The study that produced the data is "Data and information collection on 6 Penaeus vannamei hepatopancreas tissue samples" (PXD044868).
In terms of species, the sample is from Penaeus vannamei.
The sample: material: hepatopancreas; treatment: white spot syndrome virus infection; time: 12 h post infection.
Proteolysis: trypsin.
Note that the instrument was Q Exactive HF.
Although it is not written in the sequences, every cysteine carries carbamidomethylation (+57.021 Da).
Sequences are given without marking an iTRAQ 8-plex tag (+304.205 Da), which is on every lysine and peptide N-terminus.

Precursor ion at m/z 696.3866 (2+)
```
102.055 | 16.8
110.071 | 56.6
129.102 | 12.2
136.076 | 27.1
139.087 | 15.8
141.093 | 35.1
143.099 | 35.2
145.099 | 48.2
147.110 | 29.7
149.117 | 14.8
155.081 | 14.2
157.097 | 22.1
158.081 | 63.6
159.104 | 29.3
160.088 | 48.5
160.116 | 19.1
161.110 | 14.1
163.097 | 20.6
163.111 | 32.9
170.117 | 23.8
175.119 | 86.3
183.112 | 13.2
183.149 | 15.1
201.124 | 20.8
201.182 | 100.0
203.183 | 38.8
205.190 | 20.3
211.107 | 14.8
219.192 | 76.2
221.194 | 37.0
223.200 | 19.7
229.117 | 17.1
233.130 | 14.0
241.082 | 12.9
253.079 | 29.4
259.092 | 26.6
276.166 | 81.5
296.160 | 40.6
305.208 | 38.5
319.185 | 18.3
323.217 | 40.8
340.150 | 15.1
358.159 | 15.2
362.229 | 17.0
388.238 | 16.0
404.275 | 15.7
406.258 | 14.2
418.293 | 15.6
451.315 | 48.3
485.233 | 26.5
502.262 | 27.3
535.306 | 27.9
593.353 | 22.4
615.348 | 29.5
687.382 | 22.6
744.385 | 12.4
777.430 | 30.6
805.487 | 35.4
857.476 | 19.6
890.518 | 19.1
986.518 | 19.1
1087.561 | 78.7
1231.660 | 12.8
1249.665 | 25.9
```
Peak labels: {"y1 +R": 175.119, "y2 +T": 276.166, "y4 +PE": 502.262, "y5 +L": 615.348, "y6 +E": 744.385, "y7 +L": 857.476, "y8 +E": 986.518, "b1 +T": 406.258, "b2 +E": 535.306, "b4 +LE": 777.430, "b5 +L": 890.518, "y4-NH3": 485.233, "precursor-H2O++": 687.382, "immonium E": 102.055}
Leading candidate: TELELPETR (99%)
Mods: only the fixed ones | Chemical formula: C53[13C]7H102N15[15N]O21 | Precursor error: -1.7 ppm | Explained intensity: 23% | Backbone bonds with an ion: 7 of 8 | Taxon: Penaeus vannamei